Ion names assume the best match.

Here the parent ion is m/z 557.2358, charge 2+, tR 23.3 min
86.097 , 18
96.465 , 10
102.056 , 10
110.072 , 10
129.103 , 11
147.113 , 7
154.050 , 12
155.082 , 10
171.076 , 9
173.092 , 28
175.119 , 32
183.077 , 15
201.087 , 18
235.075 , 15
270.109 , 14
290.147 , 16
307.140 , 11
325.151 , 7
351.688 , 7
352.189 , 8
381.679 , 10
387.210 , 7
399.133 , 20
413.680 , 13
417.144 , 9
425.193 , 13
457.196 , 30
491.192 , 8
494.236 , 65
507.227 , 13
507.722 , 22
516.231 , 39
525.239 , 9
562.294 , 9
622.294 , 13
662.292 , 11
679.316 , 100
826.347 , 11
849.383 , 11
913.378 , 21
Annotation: y1 +R (175.119), y2 +D (290.147), y4 +GF (494.236), y5 +Q (622.294), y6 +G (679.316), y7 +M[Oxidation] (826.347), y7++ (413.680), y8 +S (913.378), y8++ (457.196), b2 +EA (201.087), y6-NH3 (662.292), y7-CH4SO++ (381.679), y8-CH4SO (849.383), b2-H2O (183.077), b3-H2O (270.109), b4-H2O (417.144), a1 (102.056), a2 (173.092), precursor-CH4SO++ (525.239), SM[Oxidation] internal (235.075)
Best match: EASM[Oxidation]GQGFDR 99%
Theoretical neutral mass: 1112.4557 Da | Share of listed intensity explained: 64% | Cleavages seen: 7 of 9 | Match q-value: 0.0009 | Protein match: Prx-14 (WBGene00281276, A0A2A6BH55) | Location: 542-551 | Stretches of unproven order: E1-A2, G7-F8

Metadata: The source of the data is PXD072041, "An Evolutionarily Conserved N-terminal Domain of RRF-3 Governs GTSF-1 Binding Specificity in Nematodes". The study's record names Caenorhabditis briggsae and Pristionchus pacificus. Cleaved with trypsin. Instrument used: Q Exactive Plus. Fragmentation used: HCD.